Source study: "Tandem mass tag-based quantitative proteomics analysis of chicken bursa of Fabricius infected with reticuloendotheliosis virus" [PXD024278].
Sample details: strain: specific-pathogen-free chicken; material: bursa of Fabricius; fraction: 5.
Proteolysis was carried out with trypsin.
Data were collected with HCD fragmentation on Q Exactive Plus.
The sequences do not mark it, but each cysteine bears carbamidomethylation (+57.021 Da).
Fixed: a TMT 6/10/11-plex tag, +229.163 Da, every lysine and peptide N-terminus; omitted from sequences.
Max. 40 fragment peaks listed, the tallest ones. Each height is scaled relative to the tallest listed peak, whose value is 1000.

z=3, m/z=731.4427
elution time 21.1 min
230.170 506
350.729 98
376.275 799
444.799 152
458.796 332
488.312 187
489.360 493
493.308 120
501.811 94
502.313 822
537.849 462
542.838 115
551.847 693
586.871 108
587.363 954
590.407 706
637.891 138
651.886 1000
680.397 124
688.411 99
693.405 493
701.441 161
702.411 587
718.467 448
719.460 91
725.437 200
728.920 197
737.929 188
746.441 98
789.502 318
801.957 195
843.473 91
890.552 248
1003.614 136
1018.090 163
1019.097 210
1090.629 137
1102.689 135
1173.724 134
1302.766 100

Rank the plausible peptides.
KISESVAETAQTIK [firm]

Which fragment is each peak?
intact tag (230.170); y4-H2O(2+) (350.729); y1 (376.275); b4(2+) (458.796); y2 (489.360); b5-H2O(2+) (493.308); b5(2+) (502.313); b6-H2O(2+) (542.838); b6(2+) (551.847); b7(2+) (587.363); y3 (590.407); b8(2+) (651.886); b9-H2O(2+) (693.405); y4-NH3 (701.441); b9(2+) (702.411); y4 (718.467); p-H2O(3+) (725.437); b10-H2O(2+) (728.920); b10(2+) (737.929); y5 (789.502); b11(2+) (801.957); b12-H2O(2+) (843.473); y6 (890.552); b5 (1003.614); y8 (1090.629); b6 (1102.689); b7 (1173.724); b8 (1302.766)

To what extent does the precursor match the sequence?
theoretical_mz=731.4417; error=+1.4 ppm.

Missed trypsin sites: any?
The count is 1, after K1.

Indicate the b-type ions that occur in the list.
b4, b5, b6, b7, b8, b9, b10 and b11.